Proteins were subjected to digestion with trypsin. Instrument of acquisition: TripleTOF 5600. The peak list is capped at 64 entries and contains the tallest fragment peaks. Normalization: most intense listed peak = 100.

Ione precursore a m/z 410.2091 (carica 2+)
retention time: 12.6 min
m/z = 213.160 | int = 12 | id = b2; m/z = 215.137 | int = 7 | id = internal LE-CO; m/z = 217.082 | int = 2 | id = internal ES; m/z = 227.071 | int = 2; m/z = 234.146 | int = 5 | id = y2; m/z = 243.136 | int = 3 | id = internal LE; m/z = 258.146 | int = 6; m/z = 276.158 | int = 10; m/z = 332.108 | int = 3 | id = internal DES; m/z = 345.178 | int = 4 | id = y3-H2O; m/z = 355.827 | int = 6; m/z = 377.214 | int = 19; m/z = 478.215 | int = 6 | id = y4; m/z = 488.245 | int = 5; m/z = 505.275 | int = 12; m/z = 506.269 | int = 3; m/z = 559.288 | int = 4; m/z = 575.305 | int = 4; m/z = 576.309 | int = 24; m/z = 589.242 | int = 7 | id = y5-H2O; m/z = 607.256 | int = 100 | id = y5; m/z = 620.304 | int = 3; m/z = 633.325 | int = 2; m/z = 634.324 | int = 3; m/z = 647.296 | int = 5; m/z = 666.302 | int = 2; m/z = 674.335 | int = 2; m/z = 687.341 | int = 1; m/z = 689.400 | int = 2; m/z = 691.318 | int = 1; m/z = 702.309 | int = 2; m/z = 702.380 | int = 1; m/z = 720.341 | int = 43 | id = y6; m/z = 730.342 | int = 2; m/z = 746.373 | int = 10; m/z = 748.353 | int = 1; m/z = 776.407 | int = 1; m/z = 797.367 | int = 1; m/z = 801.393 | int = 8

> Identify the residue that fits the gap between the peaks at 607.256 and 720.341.
The distance between the peaks is 113.085, which fits the residue mass of leucine or isoleucine (L/I), 113.084.

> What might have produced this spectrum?
VLEDESK [high]

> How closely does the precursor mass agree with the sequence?
The expected m/z is 410.2084, making the error +1.8 ppm.

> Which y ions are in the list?
y2, y4, y5 and y6.

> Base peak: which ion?
m/z 607.256 is labelled y5, which refers to the last 5 residues (EDESK), charge 1+.